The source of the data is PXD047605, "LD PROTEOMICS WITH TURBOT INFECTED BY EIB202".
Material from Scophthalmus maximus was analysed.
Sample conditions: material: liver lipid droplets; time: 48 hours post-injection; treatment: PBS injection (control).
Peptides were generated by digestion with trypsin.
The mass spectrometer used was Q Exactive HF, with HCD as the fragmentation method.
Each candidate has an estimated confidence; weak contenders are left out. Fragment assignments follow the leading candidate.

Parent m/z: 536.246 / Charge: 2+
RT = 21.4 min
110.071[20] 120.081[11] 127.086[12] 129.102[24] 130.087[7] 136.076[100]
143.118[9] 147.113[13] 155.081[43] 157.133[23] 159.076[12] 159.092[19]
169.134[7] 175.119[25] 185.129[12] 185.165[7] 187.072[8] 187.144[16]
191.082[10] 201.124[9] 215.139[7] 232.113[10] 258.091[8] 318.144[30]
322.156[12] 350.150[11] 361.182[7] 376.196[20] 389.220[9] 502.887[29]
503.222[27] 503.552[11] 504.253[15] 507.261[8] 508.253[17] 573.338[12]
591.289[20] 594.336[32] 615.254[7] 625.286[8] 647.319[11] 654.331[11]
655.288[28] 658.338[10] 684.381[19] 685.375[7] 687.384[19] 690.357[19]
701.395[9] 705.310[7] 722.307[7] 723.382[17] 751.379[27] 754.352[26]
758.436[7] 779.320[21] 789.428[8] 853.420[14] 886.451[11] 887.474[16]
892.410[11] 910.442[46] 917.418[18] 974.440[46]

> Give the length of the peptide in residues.
The peptide has 9 residues.

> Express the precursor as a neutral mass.
Neutral mass: 1070.477 Da; formula: (m/z − 1.00728) × 2.

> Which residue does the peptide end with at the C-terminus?
R, arginine.

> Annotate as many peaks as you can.
y1 = 175.119, y3 = 361.182, y4 = 508.253, y5 = 655.288, y6 = 754.352, y7 = 917.418, y8 = 974.440, b2 = 155.081, b3 = 318.144, y5-CH4SO = 591.289, y6-CH4SO = 690.357, y7-CH4SO = 853.420, y8-CH4SO = 910.442, b6-CH4SO = 647.319, a2 = 127.086, precursor-CH4SO(2+) = 504.253, F immonium = 120.081, Y immonium = 136.076

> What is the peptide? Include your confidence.
  PGYVM[Oxidation]FGER, probability 90%

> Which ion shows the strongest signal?
It is Y immonium at m/z 136.076: the immonium ion of tyrosine.